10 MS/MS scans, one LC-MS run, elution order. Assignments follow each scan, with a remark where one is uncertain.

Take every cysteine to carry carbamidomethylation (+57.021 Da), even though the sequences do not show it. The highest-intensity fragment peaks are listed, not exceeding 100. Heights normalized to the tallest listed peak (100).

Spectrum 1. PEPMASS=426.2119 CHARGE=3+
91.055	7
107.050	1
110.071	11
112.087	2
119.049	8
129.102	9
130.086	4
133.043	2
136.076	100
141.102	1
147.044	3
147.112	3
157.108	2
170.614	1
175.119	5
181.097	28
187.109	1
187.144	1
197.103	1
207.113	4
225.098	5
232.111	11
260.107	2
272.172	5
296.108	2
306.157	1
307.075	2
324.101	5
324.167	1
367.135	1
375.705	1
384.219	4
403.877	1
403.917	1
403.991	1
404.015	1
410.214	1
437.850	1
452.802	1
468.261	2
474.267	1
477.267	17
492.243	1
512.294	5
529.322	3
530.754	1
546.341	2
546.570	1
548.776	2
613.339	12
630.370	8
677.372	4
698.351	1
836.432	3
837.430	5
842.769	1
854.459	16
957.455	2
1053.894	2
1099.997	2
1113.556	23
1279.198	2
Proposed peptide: YCVSHTTRPR
Match probability: 99%
Close rivals: none in contention
Formula: C53H85N19O16S
Fragment matches:
- Y immonium, 136.076
- y9, 1113.556
- y8(2+), 477.267
- y7, 854.459
- y5-NH3, 613.339
- internal-CV-CO, 232.111
- H immonium, 110.071
- y5, 630.370
- y7-NH3, 837.430
- y4-NH3, 512.294
- b2, 324.101
- y1, 175.119
- y2, 272.172
- internal-SH, 225.098
- y6(2+), 384.219
- y4, 529.322
- R-NH3 immonium, 112.087
- y8-H2O(2+), 468.261
- C(cam) immonium, 133.043
- internal-CV, 260.107
- a2, 296.108
- y1-H2O, 157.108
- internal-SH-CO, 197.103
- y6-NH3(2+), 375.705
- internal-VSH, 324.167
- internal-VSH-H2O, 306.157
- internal-VS, 187.109

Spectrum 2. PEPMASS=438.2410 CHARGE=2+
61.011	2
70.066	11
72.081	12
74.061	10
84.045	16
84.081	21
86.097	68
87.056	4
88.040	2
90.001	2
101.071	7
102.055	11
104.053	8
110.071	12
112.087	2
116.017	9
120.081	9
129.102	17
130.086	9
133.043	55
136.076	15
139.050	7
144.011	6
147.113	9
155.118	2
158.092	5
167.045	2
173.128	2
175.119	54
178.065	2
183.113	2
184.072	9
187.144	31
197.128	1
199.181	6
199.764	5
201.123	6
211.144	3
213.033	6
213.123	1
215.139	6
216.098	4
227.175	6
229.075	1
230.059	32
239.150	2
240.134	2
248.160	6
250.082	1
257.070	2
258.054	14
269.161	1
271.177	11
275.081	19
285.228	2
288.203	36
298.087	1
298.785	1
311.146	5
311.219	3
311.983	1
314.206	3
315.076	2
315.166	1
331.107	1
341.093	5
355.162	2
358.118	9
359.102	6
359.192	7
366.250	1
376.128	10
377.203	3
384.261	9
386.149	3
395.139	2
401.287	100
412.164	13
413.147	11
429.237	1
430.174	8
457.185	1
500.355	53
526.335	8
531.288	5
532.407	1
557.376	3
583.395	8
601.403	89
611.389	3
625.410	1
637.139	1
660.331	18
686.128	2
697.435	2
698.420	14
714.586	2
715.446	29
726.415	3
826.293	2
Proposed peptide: CNTVLIR
Match probability: 99%
Close rivals: none in contention
Formula: C36H66N12O11S
Fragment matches:
- y3, 401.287
- y5, 601.403
- L/I immonium, 86.097
- a1, 133.043
- y1, 175.119
- y4, 500.355
- y2, 288.203
- y6, 715.446
- b2, 275.081
- y6-NH3, 698.420
- b2-NH3, 258.054
- V immonium, 72.081
- y2-NH3, 271.177
- b3, 376.128
- T immonium, 74.061
- b3-H2O, 358.118
- y3-NH3, 384.261
- y5-H2O, 583.395
- internal-LI-CO, 199.181
- internal-TV, 201.123
- b3-NH3, 359.102
- internal-LI, 227.175
- y1-NH3, 158.092
- N immonium, 87.056
- internal-NT, 216.098
- internal-TVL, 314.206
- y6-H2O, 697.435
- internal-TV-H2O, 183.113
- internal-TV-CO, 173.128
- R-NH3 immonium, 112.087
- b2-H2O, 257.070
- precursor-H2O(2+), 429.237
- b4-H2O, 457.185
- internal-NTV, 315.166

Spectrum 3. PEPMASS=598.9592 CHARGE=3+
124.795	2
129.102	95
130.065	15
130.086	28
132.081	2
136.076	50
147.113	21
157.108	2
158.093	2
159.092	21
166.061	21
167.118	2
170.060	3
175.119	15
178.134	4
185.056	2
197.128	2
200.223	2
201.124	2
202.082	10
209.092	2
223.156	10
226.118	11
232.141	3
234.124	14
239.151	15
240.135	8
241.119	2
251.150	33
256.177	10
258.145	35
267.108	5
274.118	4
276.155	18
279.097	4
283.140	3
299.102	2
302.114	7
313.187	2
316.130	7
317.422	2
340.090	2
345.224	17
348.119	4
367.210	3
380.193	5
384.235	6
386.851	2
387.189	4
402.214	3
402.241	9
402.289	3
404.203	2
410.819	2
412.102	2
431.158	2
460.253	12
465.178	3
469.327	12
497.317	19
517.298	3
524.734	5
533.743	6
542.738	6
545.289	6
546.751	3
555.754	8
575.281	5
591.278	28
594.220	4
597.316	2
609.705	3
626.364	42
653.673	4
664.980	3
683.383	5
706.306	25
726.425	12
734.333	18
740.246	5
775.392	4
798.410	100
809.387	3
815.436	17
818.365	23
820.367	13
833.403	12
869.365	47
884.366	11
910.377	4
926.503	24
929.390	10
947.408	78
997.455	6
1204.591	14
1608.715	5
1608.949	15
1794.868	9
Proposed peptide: VRQLEGDKYDWEEK
Match probability: 99%
Close rivals: none in contention
Formula: C79H119N21O27
Fragment matches:
- b7, 798.410
- y1-H2O, 129.102
- Y immonium, 136.076
- y6, 869.365
- b5, 626.364
- y2-H2O, 258.145
- y1-NH3, 130.086
- y4, 591.278
- y5, 706.306
- b8, 926.503
- y1, 147.113
- W immonium, 159.092
- b4, 497.317
- y2, 276.155
- b2-NH3, 239.151
- b10, 1204.591
- a4, 469.327
- b2, 256.177
- precursor, 1794.868
- internal-DW, 302.114
- internal-WE, 316.130
- y7, 997.455
- b3, 384.235
- b9(2+), 545.289
- b6, 683.383
- internal-DW-CO, 274.118
- internal-YDWE, 594.220
- internal-YD, 279.097
- y3-H2O, 387.189
- internal-YDW, 465.178
- b3-NH3, 367.210
- internal-DWE, 431.158

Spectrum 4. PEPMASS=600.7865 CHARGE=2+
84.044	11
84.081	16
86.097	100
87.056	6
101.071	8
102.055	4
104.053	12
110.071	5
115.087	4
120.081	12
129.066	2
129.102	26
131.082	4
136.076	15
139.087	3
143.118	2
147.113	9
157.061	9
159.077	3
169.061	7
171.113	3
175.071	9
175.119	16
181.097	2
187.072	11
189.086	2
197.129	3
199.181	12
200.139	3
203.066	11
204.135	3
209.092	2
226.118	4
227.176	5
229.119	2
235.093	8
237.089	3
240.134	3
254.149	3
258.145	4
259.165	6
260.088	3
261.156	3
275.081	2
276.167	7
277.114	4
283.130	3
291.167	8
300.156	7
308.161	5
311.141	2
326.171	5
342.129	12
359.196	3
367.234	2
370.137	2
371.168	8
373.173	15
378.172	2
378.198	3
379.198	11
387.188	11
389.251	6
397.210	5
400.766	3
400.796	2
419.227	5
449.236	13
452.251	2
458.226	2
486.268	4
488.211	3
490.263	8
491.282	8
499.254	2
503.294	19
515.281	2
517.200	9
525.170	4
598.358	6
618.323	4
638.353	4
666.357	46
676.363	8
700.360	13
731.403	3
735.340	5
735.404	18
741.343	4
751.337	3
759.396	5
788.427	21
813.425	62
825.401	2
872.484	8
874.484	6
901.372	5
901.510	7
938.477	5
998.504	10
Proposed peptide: SDGQFYNITR
Match probability: 99%
Close rivals: none in contention
Formula: C52H77N15O18
Fragment matches:
- L/I immonium, 86.097
- y6, 813.425
- y5, 666.357
- y4, 503.294
- y1, 175.119
- Y immonium, 136.076
- F immonium, 120.081
- b2, 203.066
- Q-NH3 immonium, 84.044
- y8, 998.504
- a2, 175.071
- b5-H2O, 517.200
- Q immonium, 101.071
- y2, 276.167
- y3, 389.251
- N immonium, 87.056
- y4-NH3, 486.268
- b3, 260.088
- b4-H2O, 370.137

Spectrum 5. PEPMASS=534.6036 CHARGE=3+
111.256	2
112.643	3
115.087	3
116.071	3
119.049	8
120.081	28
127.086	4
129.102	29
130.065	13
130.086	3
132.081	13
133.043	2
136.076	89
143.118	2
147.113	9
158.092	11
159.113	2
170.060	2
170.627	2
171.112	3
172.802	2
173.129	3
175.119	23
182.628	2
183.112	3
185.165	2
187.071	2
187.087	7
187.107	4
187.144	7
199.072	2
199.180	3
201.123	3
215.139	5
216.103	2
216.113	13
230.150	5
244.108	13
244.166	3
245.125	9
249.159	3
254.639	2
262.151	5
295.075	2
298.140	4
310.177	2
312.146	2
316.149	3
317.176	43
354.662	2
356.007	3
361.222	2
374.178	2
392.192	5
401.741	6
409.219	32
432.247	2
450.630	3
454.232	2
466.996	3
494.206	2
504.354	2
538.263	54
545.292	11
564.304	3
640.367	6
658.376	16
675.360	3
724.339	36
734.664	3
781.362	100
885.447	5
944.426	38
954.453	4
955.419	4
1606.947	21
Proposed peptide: TKESVLYGWEFSR
Match probability: 98%
Close rivals: none in contention
Formula: C74H108N18O22
Fragment matches:
- y6, 781.362
- Y immonium, 136.076
- y4, 538.263
- y7, 944.426
- y5, 724.339
- y3, 409.219
- F immonium, 120.081
- y1, 175.119
- b6, 658.376
- internal-GW-CO, 216.113
- internal-GW, 244.108
- b5, 545.292
- y1-NH3, 158.092
- y2-NH3, 245.125
- b6-H2O, 640.367
- y2, 262.151
- y3-NH3, 392.192
- b2, 230.150
- internal-ESV-H2O, 298.140
- internal-SV, 187.107
- internal-ESV, 316.149
- internal-SV-CO, 159.113

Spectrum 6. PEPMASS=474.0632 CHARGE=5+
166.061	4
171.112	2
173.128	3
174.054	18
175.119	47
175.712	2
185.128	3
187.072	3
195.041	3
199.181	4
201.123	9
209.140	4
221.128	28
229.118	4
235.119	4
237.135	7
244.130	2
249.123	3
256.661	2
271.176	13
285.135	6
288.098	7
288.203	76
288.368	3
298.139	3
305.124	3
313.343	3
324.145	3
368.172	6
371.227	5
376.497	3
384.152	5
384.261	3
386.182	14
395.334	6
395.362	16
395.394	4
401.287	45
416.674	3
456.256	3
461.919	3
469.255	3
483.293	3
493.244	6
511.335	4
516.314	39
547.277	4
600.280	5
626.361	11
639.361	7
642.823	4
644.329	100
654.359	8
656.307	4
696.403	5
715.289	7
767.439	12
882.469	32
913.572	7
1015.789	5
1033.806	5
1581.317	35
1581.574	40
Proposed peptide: TFHVDKNELDAIRPTLDIIR
Match probability: 90%
Close rivals: none in contention
Formula: C105H172N30O32
Fragment matches:
- y2, 288.203
- y1, 175.119
- y3, 401.287
- y4, 516.314
- a2, 221.128
- b3, 386.182
- y2-NH3, 271.176
- b3-H2O, 368.172
- b5, 600.280
- y8-H2O(2+), 483.293
- internal-DAIR, 456.256
- y3-NH3, 384.261
- b2, 249.123

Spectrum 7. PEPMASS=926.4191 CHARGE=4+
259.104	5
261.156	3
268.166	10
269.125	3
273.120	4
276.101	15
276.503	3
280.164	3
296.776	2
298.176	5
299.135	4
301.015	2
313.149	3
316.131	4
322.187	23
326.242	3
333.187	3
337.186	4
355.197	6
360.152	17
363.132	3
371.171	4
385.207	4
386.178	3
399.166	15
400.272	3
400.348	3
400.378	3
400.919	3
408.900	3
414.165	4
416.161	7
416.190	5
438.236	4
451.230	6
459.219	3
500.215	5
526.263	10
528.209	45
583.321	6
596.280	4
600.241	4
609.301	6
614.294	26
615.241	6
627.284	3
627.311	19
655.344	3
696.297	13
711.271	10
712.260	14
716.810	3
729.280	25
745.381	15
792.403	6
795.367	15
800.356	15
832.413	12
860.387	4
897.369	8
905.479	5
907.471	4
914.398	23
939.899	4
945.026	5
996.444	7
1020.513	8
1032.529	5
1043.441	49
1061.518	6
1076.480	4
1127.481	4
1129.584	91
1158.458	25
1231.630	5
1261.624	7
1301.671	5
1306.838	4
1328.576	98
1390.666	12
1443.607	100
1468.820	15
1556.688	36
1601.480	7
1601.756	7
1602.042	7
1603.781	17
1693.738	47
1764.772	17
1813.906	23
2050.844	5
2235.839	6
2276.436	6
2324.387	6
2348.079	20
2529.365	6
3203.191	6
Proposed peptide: NSPDWEPAVSGNTPVTGTQAHIDGLDENGEYEFR
Match probability: 99%
Close rivals: none in contention
Formula: C159H232N44O59
Fragment matches:
- y12, 1443.607
- y11, 1328.576
- y8, 1043.441
- y14, 1693.738
- internal-PDWE, 528.209
- y13, 1556.688
- y4, 614.294
- y9, 1158.458
- b6, 729.280
- y7, 914.398
- y2, 322.187
- y21, 2348.079
- y15, 1764.772
- internal-SGNT, 360.152
- y6, 800.356
- internal-PDW, 399.166
- b6-NH3, 712.260
- internal-PDWEPA, 696.297
- internal-PAV, 268.166
- internal-PAVSGN, 526.263
- b6-H2O, 711.271
- b8, 897.369
- b9, 996.444
- y3, 451.230
- internal-PAVS, 355.197
- internal-SGN, 259.104
- internal-TPV, 298.176
- y19(2+), 1076.480
- y4-H2O, 596.280
- b3, 299.135
- internal-GNT, 273.120
- internal-WE, 316.131
- b5, 600.241
- b4, 414.165
- internal-TPV-H2O, 280.164
- internal-NTP, 313.149
Likely interfering peptide: LLVSPRPPSPVTHSPPPEIAQSLATPSLSPSLDSAR, 4+, precursor 926.25. Ions: b3 326.242, y3 333.187, y7 745.381, y8 832.413, y10 1032.529, y11 1129.584, y13 1301.671, b14 1468.820

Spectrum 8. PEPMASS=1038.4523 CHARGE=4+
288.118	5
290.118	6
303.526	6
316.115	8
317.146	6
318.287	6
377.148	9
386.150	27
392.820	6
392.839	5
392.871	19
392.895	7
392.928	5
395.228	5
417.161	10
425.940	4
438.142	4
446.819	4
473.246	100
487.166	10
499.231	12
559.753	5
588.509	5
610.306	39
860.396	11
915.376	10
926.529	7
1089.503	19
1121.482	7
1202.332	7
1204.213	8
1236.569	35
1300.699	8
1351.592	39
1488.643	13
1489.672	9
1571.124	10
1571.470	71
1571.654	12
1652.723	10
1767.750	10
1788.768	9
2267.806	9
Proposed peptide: MSASPCQITGEEVSQTWYSEIDYHDFTQSYHPNSR
Match probability: 90%
Close rivals: none in contention
Formula: C179H256N48O63S2
Fragment matches:
- y4, 473.246
- y5, 610.306
- y11, 1351.592
- y10, 1236.569
- internal-PCQ, 386.150
- y9, 1089.503
- y12, 1488.643
- internal-PCQI, 499.231
- y7, 860.396
- internal-TGEE, 417.161
- b4, 377.148
- internal-GEE, 316.115
- y18-NH3(2+), 1121.482
- b3, 290.118
- internal-SQT, 317.146
- internal-TGE, 288.118

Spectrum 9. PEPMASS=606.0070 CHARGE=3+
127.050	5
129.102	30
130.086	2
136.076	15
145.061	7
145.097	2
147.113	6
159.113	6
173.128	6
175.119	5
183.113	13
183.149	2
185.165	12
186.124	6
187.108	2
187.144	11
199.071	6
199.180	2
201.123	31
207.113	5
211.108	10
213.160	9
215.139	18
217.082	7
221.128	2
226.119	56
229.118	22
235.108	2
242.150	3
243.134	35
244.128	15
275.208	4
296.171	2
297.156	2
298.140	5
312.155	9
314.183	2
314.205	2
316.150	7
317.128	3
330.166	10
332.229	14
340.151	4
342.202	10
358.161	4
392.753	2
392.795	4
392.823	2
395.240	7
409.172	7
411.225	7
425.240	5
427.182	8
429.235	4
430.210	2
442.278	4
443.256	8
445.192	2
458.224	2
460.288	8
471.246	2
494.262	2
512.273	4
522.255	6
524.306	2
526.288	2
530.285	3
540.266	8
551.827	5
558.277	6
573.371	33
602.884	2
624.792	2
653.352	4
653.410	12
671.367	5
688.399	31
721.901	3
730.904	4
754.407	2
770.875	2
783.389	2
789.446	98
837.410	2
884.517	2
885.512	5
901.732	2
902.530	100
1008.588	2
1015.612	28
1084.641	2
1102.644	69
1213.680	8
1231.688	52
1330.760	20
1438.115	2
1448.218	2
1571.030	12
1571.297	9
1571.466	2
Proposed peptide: GSVLEVESLLTDLQGKK
Match probability: 99%
Close rivals: none in contention
Formula: C79H138N20O28
Fragment matches:
- y8, 902.530
- y7, 789.446
- y10, 1102.644
- b3-H2O, 226.119
- y11, 1231.688
- internal-LE, 243.134
- y5, 573.371
- internal-SL, 201.123
- y6, 688.399
- y1-H2O, 129.102
- y9, 1015.612
- internal-EV, 229.118
- y12, 1330.760
- internal-LT, 215.139
- b3, 244.128
- y3, 332.229
- internal-SL-H2O, 183.113
- internal-VL-CO, 185.165
- internal-LT-CO, 187.144
- internal-ESL, 330.166
- internal-EV-H2O, 211.108
- internal-VLE, 342.202
- internal-VL, 213.160
- internal-ESL-H2O, 312.155
- y4, 460.288
- y11-H2O, 1213.680
- internal-VES, 316.150
- b2, 145.061
- internal-ES, 217.082
- internal-SV-CO, 159.113
- internal-ES-H2O, 199.071
- internal-GK, 186.124
- y1, 147.113
- internal-SL-CO, 173.128
- internal-VES-H2O, 298.140
- b2-H2O, 127.050
- y10(2+), 551.827
- y6-NH3, 671.367
- y8-NH3, 885.512
- internal-EVE, 358.161
- internal-EVE-H2O, 340.151
- y2, 275.208
- internal-SVLE, 429.235
- y4-H2O, 442.278
- internal-LQ, 242.150
- internal-LEVE, 471.246
- y8-H2O, 884.517
- internal-SV, 187.108
- b8-H2O, 783.389
- y1-NH3, 130.086
- internal-SLL, 314.205
- y10-H2O, 1084.641
- internal-QGK, 314.183
- internal-TDLQ, 458.224
- internal-EVES, 445.192

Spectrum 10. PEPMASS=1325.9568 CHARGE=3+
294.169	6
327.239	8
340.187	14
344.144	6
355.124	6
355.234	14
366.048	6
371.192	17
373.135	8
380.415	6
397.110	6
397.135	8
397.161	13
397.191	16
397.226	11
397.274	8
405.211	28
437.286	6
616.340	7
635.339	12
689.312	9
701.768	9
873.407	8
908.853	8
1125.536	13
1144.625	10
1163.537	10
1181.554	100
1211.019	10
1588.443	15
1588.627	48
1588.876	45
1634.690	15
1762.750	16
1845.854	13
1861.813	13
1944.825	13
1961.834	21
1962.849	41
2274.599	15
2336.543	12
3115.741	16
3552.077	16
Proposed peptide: AIAVEDQPSPLESFDLSTITVESSYDGPHLEQDSNGK
Match probability: 60%
Close rivals: other (prob. 40%)
Fragment matches:
- y11, 1181.554
- y18, 1962.849
- y4, 405.211
- internal-LEQ, 371.192
- y16, 1762.750
- internal-PLE, 340.187
- b4, 355.234
- y17, 1861.813
- y11-H2O, 1163.537
- internal-PLESFD, 689.312
- internal-EDQ, 373.135
- a4, 327.239
- internal-VED, 344.144
- internal-EDQ-H2O, 355.124

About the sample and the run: The sample material stems from Schistosoma mansoni. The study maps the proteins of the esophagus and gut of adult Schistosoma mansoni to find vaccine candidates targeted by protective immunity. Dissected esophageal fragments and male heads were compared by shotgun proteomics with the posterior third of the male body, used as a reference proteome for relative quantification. Experimental condition: material: esophageal fragment; time: adult, 45 days after mouse infection. The proteins had been digested by trypsin.